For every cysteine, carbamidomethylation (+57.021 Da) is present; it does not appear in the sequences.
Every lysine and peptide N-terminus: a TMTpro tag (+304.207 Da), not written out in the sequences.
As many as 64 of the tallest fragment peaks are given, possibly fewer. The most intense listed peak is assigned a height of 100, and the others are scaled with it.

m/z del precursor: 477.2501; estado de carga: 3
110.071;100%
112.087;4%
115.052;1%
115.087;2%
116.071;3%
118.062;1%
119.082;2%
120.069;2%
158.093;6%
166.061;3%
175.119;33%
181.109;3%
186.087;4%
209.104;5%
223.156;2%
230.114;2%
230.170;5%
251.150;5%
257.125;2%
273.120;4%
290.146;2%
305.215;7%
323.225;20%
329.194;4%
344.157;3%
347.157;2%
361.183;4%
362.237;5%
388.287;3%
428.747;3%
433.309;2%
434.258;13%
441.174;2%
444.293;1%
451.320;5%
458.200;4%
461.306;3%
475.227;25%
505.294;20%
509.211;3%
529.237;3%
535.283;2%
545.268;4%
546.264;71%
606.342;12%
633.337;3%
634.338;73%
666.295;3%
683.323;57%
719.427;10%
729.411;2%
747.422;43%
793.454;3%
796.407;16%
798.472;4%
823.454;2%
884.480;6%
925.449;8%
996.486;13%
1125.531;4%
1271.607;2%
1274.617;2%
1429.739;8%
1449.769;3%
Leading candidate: EAELHANADR
Certainty: 0.99
Mods: only the fixed ones
Precursor error: +0.2 ppm
Explained intensity: 85%
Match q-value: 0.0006
Specificity: one end was not made by the enzyme
Residues the ladder does not order: none
Annotated peaks: {"110.071": "imm(H)", "112.087": "imm(R-NH3)", "158.093": "y1-NH3", "175.119": "y1", "181.109": "HA-CO internal", "186.087": "AN internal", "209.104": "HA internal", "223.156": "LH-CO internal", "251.150": "LH internal", "257.125": "ANA internal", "273.120": "y2-NH3", "290.146": "y2", "305.215": "cleaved tag", "344.157": "y3-NH3", "361.183": "y3", "434.258": "b1", "458.200": "y4-NH3", "475.227": "y4", "505.294": "b2", "529.237": "y5-NH3", "535.283": "b7^2", "546.264": "y5", "606.342": "a3", "634.338": "b3", "666.295": "y6-NH3", "683.323": "y6", "719.427": "a4", "729.411": "b4-H2O", "747.422": "b4", "796.407": "y7", "884.480": "b5", "925.449": "y8", "996.486": "y9", "1429.739": "parent"}

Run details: Species of origin: Rattus norvegicus. Sample details: material: hippocampus; time: young adult (8 weeks old at start); tmt mix: ethanol gavage and water gavage rats; fraction: 4. The protease here was trypsin. The instrument in this experiment was Q Exactive HF.